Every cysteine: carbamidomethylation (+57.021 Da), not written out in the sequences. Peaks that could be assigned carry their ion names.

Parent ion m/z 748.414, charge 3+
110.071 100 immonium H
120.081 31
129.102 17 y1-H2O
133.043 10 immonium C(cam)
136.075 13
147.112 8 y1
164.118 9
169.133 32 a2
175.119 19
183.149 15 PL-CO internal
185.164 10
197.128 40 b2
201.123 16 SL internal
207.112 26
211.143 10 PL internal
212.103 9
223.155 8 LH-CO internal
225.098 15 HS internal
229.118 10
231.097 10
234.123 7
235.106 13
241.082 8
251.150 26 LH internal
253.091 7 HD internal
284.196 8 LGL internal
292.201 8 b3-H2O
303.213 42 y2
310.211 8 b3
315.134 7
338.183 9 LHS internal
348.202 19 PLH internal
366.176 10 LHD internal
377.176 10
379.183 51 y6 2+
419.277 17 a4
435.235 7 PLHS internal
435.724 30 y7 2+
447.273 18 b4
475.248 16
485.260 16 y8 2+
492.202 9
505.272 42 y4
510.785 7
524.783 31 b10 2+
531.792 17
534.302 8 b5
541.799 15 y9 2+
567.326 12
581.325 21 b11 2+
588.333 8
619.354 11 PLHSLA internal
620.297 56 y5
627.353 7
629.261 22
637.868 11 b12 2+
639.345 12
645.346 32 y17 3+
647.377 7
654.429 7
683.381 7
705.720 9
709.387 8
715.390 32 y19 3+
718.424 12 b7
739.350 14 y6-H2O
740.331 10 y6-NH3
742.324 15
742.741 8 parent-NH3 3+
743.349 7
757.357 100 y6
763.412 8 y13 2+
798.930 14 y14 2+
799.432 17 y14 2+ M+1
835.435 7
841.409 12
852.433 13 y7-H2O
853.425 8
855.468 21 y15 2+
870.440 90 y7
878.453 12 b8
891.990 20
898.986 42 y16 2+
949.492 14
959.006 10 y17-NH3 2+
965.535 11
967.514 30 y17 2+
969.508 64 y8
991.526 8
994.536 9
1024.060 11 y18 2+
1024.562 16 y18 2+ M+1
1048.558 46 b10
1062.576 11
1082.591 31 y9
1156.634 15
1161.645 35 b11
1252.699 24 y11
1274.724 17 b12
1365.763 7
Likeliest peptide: VPLHSLACLGLLVLHDSDRK
Assignment confidence: 99%
PTMs: only the fixed ones | Formula: C99H167N29O28S | Backbone bonds with an ion: 18 of 19 | From protein: Molybdate-anion transporter (MFSD5, Q6N075) | Protein's organism: Homo sapiens | Precursor neutral mass: 2242.220 Da

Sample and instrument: Material from Homo sapiens was analysed. Experimental condition: run type: fraction series; strain: HCCLM3; material: cells; health: hepatocellular carcinoma; method: Q Exactive, data-dependent LC-MS/MS. The spectra were recorded with HCD fragmentation.